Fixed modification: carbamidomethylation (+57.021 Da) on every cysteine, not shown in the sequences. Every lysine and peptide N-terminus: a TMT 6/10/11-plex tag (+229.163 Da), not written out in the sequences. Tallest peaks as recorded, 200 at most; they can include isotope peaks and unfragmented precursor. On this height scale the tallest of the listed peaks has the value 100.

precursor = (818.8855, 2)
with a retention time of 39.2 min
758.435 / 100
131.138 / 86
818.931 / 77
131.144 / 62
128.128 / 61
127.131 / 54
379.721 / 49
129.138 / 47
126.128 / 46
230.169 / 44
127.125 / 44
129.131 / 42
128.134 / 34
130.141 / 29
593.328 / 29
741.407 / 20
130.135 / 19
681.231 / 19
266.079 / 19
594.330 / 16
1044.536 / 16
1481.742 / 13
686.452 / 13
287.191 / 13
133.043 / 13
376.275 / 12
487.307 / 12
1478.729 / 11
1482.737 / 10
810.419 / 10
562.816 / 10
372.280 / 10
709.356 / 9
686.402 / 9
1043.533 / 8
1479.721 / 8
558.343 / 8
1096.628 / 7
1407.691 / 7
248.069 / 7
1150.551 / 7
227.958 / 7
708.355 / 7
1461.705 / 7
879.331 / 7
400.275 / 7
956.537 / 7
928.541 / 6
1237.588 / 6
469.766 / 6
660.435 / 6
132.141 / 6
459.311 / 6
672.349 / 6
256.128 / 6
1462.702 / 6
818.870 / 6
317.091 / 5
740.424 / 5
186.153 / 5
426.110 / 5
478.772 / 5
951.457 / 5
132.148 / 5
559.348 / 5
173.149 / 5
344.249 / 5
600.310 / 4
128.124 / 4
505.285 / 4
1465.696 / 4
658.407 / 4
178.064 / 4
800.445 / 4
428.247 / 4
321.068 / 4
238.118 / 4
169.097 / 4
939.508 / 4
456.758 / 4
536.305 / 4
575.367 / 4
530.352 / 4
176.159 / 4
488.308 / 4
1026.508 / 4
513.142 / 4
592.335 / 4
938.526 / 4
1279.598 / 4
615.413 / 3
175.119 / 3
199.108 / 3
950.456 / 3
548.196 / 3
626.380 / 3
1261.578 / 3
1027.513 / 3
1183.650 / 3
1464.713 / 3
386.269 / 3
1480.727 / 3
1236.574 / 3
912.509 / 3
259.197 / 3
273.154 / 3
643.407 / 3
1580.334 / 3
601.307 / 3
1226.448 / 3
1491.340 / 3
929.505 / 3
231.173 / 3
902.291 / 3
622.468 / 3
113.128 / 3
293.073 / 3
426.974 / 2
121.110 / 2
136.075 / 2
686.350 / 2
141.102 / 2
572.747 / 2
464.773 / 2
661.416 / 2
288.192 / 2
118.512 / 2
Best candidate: RSGLDPTPASCCS
Confidence in the match: firm
PTMs: only the fixed ones | Chemical formula: C62[13C]4H110N19[15N]O24S2 | Calculated monoisotopic mass: 1635.7548 Da | Bond coverage: 8 of 12 | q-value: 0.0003 | Taxon: Drosophila melanogaster | Precursor neutral mass: 1635.756 Da | Order not fixed by the main ion series: S2-L4, P8-A9, C12-S13
Fragment ions: y2 (266.079); y3 (426.110); y4 (513.142); y6 (681.231); y8 (879.331); b1 (386.269); b4 (643.407); b5 (758.435); b6^2 (428.247); b7 (956.537); b7^2 (478.772); b9^2 (562.816); b11^2 (686.350); y2-H2O (248.069); b4-NH3 (626.380); b5-H2O (740.424); b5-NH3 (741.407); b7-H2O (938.526); b7-NH3 (939.508); b7-H2O^2 (469.766); a4 (615.413); a7 (928.541); PAS-H2O internal (238.118); PAS internal (256.128); imm. C(cam) (133.043); whole tag (230.169); tag reporter (126.128); tag reporter (127.125); tag reporter (127.131); tag reporter (128.124); tag reporter (128.128); tag reporter (128.134); tag reporter (129.131); tag reporter (129.138); tag reporter (130.135); tag reporter (130.141); tag reporter (131.138); tag reporter (131.144); tag reporter+i (132.141); tag reporter+i (132.148); whole tag+i (231.173)

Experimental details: Species: Drosophila melanogaster. Conditions of this sample: material: embryos; time: 18-24 h after egg laying; extract: anti-HA immunoprecipitation; mixed conditions: BRWD3-HA IP and Oregon-R control IP, 3 replicates each. The digest was prepared with trypsin. Fragmentation by HCD; spectra measured on Orbitrap Fusion.